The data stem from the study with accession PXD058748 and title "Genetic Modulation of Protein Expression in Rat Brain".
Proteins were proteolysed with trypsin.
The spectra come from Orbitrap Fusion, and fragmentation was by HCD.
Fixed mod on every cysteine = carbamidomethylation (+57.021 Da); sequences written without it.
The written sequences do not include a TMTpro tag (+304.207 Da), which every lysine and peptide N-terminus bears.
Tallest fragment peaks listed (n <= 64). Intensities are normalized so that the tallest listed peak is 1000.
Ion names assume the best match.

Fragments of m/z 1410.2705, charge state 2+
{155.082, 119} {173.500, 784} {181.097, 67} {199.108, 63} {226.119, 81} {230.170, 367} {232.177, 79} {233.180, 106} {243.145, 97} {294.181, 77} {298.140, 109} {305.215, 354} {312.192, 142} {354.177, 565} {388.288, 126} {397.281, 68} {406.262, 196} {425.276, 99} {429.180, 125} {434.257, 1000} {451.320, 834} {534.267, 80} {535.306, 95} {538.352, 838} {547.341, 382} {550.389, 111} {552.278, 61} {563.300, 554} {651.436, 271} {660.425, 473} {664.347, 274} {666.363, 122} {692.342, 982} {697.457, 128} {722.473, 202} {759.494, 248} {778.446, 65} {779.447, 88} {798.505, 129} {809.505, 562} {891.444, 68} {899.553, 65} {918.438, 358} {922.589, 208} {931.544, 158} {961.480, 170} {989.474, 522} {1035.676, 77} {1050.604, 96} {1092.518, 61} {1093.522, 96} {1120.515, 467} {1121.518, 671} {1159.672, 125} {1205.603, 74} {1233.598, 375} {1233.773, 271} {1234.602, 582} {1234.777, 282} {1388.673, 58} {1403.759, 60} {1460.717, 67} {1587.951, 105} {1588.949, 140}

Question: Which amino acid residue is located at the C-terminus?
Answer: K, lysine.

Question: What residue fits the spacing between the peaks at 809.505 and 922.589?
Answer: Subtraction gives 113.084, which matches the residue mass of leucine or isoleucine (L/I) (113.084).

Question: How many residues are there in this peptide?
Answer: Length: 21 residues.

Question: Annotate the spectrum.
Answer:
y_1 451.320
y_2 538.352
y_3 651.436
y_4 722.473
y_5 809.505
y_6 922.589
y_7 1035.676
y_9 1233.773
b_1 434.257
b_2 563.300
b_3 692.342
b_5 918.438
b_6 989.474
b_7 1120.515
b_8 1233.598
a_1 406.262
a_2 535.306
a_3 664.347
a_6 961.480
a_7 1092.518
a_8 1205.603
internal PG 155.082
internal PT-18 181.097
internal PT 199.108
internal QP 226.119
internal PTL-18 294.181
internal PEA 298.140
internal PTL 312.192
internal PGAQ 354.177
internal PTLI 425.276
internal PEAM 429.180
internal PGAQPT 552.278
whole tag 305.215
y_9 M+1 1234.777

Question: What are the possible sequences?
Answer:
1) EEEPEAMLPGAQPTLISAISK, almost certain, 99%

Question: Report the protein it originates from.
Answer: Fatty acid synthase (Fasn, P12785), residues 1852 to 1872.

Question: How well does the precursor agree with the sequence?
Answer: The error is -0.7 ppm, given a calculated m/z of 1410.2714.